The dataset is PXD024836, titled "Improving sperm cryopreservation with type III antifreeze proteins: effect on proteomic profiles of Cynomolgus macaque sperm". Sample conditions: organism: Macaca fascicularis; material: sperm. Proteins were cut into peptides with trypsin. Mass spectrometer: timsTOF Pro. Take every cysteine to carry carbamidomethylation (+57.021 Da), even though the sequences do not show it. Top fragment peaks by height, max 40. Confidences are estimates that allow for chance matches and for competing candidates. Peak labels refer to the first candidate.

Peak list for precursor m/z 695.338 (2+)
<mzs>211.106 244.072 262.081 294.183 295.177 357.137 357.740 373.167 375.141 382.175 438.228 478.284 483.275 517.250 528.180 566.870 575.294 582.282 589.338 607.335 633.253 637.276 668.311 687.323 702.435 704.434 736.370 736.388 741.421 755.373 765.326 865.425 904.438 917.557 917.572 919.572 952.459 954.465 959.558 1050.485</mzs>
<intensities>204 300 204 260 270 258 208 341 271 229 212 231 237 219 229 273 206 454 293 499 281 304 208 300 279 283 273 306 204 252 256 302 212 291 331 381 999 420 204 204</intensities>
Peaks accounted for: b2 211.11; y2 294.18; b4 438.23; y5-H2O 589.34; y5 607.34; b6-NH3 637.28; y6 736.39; b7-H2O 765.33; y7 865.43; y8 952.46
Rank 1: IN[-17.0265]LNSEEEALFK [60%]; alternatively INLN[-17.0265]SEEEALFK [15%]
The site of the modification is ambiguous.